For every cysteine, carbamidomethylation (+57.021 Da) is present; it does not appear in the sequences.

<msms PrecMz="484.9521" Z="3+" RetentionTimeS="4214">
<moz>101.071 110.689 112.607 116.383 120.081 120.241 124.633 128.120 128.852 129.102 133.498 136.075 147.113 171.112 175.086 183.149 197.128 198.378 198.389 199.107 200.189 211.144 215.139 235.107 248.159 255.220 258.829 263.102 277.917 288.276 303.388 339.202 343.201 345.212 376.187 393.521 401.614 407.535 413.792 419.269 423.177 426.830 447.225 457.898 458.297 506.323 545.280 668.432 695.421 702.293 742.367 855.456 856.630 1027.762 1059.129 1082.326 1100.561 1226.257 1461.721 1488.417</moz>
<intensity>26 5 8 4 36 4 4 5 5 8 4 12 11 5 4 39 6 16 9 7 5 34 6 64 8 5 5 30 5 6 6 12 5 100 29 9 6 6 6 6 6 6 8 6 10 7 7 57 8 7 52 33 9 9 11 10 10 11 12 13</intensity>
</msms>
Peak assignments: 147.113 -> y1+ +K; 248.159 -> y2+ +T; 345.212 -> y3+ +P; 458.297 -> y4+ +I; 668.432 -> y6+ +PI; 263.102 -> b2+ +DF; 376.187 -> b3+ +I; 447.225 -> b4+ +A; 129.102 -> y1-H2O+; 235.107 -> a2+; 171.112 -> int PT-CO; 183.149 -> int PI-CO; 199.107 -> int PT; 211.144 -> int PI; 339.202 -> int PIQ; 101.071 -> imm. Q; 120.081 -> imm. F
Proposed sequence: DFIAPIQPIIPTK (0.99)
Chemical formula: C70H113N15O18
Calculated monoisotopic mass: 1451.8388 Da
Precursor error: -3.0 ppm
Explained intensity: 56%
Neutral mass: 1451.834 Da
Residues whose order the peaks leave open: D1-F2, P5-Q7, P8-I9

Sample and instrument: Biological source: Schistosoma mansoni. Recorded for this sample: material: esophageal fragment of adult worm; time: adult, 45 days after mouse infection. Proteins were proteolysed with trypsin. Source instrument: Q Exactive HF.